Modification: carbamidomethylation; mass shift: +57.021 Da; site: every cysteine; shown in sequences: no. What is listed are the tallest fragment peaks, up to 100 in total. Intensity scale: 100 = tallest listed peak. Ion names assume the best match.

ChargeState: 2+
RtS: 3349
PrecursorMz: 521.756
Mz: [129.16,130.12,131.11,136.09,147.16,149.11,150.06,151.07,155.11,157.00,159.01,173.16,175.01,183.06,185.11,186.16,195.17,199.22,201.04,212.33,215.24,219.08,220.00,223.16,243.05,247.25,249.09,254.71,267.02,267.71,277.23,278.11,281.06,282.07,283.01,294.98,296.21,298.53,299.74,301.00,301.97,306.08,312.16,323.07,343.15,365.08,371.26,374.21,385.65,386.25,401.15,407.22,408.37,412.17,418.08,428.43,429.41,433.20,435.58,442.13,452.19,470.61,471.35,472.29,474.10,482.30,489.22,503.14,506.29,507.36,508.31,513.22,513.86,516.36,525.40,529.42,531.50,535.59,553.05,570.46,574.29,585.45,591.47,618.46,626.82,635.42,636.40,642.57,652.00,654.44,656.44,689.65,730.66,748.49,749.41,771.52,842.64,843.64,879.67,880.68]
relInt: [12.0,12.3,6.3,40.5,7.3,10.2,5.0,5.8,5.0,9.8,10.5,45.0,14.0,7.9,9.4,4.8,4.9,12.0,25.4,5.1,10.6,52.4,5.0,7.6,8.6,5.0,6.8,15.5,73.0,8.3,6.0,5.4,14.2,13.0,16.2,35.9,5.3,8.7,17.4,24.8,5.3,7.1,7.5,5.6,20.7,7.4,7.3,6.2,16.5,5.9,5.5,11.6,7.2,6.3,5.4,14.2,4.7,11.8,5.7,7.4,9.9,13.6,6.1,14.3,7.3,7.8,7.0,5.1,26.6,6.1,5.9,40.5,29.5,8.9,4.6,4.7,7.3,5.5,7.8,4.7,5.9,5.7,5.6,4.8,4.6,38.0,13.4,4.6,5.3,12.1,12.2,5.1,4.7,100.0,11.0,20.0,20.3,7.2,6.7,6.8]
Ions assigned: 175.01 y(1), 306.08 y(2), 407.22 y(3), 506.29 y(4), 635.42 y(5), 748.49 y(6), 294.98 b(2), 277.23 b(2)-H2O, 267.02 a(2), 513.22 prec-H2O^2+, 507.36 y(4) iso1, 749.41 y(6) iso1
Putative IDs:
  YMLEVTMR, almost certain, 99%
Modifications: none; Calculated mass: 1041.4987 Da; Bonds covered: 6 of 7; Precursor neutral mass: 1041.497 Da

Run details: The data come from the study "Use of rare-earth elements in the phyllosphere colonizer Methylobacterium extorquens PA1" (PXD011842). Source species: Methylorubrum extorquens PA1. Recorded for this sample: strain: PA1; material: bacterial cells; setting: in planta (Arabidopsis thaliana phyllosphere). Proteolysis was carried out with trypsin. Acquisition: HCD on Orbitrap Fusion. Fragments were measured at unit resolution, so match them within 0.5 m/z.